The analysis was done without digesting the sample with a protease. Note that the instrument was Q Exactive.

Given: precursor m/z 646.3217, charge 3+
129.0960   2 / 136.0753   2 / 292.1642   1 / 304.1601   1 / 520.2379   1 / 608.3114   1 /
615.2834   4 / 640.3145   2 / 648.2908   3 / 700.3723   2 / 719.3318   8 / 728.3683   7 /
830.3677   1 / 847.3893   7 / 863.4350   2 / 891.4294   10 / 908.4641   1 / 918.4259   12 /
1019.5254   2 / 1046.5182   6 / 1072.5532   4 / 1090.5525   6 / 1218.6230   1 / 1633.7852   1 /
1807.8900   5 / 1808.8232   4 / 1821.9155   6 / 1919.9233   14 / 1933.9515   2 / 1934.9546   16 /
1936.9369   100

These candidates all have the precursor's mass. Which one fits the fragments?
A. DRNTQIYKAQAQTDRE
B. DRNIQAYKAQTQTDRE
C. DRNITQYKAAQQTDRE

(A)
Compare the matched b and y ions: 15 for A, 5 for B and 12 for C.

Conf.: confident
Peak assignments:
* 304.1601 = y2
* 520.2379 = y4
* 648.2908 = y5
* 719.3318 = y6
* 847.3893 = y7
* 918.4259 = y8
* 1046.5182 = y9
* 1821.9155 = y15
* 615.2834 = b5
* 728.3683 = b6
* 891.4294 = b7
* 1019.5254 = b8
* 1090.5525 = b9
* 1218.6230 = b10
* 1633.7852 = b14
* 830.3677 = y7-NH3
* 1072.5532 = b9-H2O
* 700.3723 = a6
* 863.4350 = a7
* 640.3145 = p-H2O³⁺
* 1936.9369 = p
* 136.0753 = Y immonium